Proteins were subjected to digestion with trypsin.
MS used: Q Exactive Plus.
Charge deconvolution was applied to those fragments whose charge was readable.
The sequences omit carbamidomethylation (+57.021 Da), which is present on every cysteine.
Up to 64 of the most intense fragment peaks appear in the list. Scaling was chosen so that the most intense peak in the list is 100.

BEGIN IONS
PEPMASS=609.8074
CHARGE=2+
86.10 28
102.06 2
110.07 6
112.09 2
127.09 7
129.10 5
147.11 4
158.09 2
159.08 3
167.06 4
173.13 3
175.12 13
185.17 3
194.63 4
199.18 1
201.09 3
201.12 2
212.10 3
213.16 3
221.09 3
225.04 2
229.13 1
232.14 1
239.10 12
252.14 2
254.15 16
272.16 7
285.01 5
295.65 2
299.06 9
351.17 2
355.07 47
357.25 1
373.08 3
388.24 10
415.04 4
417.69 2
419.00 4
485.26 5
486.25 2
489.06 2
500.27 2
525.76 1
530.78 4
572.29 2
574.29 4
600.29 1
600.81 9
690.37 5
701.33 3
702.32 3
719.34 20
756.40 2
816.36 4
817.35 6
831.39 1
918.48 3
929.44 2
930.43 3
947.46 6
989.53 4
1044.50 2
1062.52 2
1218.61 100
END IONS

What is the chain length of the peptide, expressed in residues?
It contains 11 residues.

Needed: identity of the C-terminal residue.
The residue is arginine (R).

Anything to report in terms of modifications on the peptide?
Yes, report deamidation on N8.

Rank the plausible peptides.
ASIIDESN[Deamidated]GRR
ID confidence: firm
Runners-up: none found

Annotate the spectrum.
86.10 → L/I immonium
102.06 → E immonium
112.09 → R-NH3 immonium
158.09 → y(1)-NH3
159.08 → b(2)
175.12 → y(1)
254.15 → b(3)-H2O
272.16 → b(3)
295.65 → y(5) 2+
351.17 → y(6)-H2O 2+
388.24 → y(3)
417.69 → y(7) 2+
485.26 → y(4)-H2O
500.27 → b(5)
530.78 → y(9) 2+
572.29 → y(5)-H2O
574.29 → y(10) 2+
600.81 → precursor-H2O 2+
701.33 → y(6)-H2O
702.32 → y(6)-NH3
719.34 → y(6)
816.36 → y(7)-H2O
817.35 → y(7)-NH3
929.44 → y(8)-H2O
930.43 → y(8)-NH3
947.46 → y(8)
1044.50 → b(10)
1218.61 → precursor

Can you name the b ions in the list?
b2, b3, b5 and b10.